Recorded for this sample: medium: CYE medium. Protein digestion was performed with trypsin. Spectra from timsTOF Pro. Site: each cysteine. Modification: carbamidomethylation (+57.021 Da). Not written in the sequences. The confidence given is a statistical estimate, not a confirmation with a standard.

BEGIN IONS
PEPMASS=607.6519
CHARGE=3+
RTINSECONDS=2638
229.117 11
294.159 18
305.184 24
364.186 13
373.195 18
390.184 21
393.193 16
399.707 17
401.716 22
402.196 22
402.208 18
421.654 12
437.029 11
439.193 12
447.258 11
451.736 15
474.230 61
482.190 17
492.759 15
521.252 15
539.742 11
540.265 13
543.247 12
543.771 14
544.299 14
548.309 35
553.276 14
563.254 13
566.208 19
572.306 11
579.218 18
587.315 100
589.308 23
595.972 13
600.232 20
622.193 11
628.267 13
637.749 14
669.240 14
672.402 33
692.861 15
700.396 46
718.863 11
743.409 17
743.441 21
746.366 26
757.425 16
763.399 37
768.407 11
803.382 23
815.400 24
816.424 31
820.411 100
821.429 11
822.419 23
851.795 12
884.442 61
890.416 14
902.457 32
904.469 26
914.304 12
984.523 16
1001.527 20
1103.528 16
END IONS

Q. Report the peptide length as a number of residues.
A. A total of 18 residues.

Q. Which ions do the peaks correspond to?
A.
  305.18 y3
  447.26 y5
  548.31 y6
  763.40 y8
  820.41 y9
  474.23 b4
  587.32 b5
  294.16 b5++
  700.40 b6
  902.46 b8
  451.74 b8++
  1001.53 b9
  746.37 y8-NH3
  373.20 y8-H2O++
  803.38 y9-NH3
  402.20 y9-NH3++
  1103.53 y12-H2O
  399.71 b7-NH3++
  884.44 b8-H2O
  492.76 b9-NH3++
  672.40 a6
  229.12 internal DI

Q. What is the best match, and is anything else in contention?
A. TRTDILDSVGNTTAATGK - 99%

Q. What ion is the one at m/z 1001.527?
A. The signal at m/z 1001.527 is annotated b9: the first 9 residues (TRTDILDSV), charge 1+.

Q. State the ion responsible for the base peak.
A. m/z 587.315 is assigned as b5, that is, the first 5 residues (TRTDI), charge 1+.

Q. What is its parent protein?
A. Putative K(+)-stimulated pyrophosphate-energized sodium pump (hppA, A0A1J7BW32), residues 482 to 499.

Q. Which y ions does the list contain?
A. y3, y5, y6, y8 and y9.